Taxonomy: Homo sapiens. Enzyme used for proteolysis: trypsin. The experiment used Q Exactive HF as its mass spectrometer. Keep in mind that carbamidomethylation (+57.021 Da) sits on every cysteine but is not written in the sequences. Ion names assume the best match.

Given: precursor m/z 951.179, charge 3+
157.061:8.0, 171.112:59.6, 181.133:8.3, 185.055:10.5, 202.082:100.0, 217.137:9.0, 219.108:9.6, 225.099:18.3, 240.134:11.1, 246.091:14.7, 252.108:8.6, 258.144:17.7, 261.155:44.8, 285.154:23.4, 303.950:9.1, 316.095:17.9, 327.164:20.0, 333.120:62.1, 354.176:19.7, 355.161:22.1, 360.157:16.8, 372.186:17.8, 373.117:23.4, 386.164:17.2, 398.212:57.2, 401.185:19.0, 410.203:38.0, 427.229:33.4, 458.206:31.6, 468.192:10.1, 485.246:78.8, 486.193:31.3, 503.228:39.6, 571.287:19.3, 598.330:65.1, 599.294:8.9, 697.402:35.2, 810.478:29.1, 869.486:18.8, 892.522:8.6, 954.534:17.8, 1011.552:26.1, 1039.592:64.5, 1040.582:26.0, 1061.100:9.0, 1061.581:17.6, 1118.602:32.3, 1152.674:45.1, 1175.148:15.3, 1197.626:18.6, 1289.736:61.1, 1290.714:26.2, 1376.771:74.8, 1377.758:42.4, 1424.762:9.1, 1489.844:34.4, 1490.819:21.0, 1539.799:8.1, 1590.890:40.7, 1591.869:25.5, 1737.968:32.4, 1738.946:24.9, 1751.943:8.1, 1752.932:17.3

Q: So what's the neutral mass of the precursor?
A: With 1.00728 as the proton mass, (m/z − 1.00728) × 3 = 2850.515 Da.

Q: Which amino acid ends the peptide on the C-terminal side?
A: K, that is, lysine.

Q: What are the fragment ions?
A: {"261.155": "y2 +NK", "398.212": "y3 +H", "485.246": "y4 +S", "598.330": "y5 +L", "697.402": "y6 +V", "810.478": "y7 +L", "1039.592": "y9 +TQ", "1152.674": "y10 +I", "1289.736": "y11 +H", "1376.771": "y12 +S", "1489.844": "y13 +L", "1590.890": "y14 +T", "1737.968": "y15 +F", "869.486": "y15^2+", "954.534": "y17^2+ +GL", "1011.552": "y18^2+ +N", "1061.100": "y19^2+ +V", "1118.602": "y20^2+ +D", "1175.148": "y21^2+ +L", "171.112": "b2 +GI", "258.144": "b3 +S", "372.186": "b4 +N", "503.228": "b5 +M", "240.134": "b3-18", "354.176": "b4-18", "355.161": "b4-17", "486.193": "b5-17", "599.294": "b6-17", "202.082": "internal SN", "225.099": "internal SH", "246.091": "internal NM", "252.108": "internal HN", "285.154": "internal NGL", "333.120": "internal SNM", "360.157": "internal MLD", "386.164": "internal DVNG"}

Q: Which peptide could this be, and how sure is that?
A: GISNMLDVNGLFTLSHITQLVLSHNK 0.99

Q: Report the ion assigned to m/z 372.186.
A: m/z 372.186: b4, the first 4 residues (GISN), charge 1+.

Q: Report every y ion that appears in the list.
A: y2, y3, y4, y5, y6, y7, y9, y10, y11, y12, y13, y14, y15, y17, y18, y19, y20 and y21.

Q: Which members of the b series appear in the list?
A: b2, b3, b4 and b5.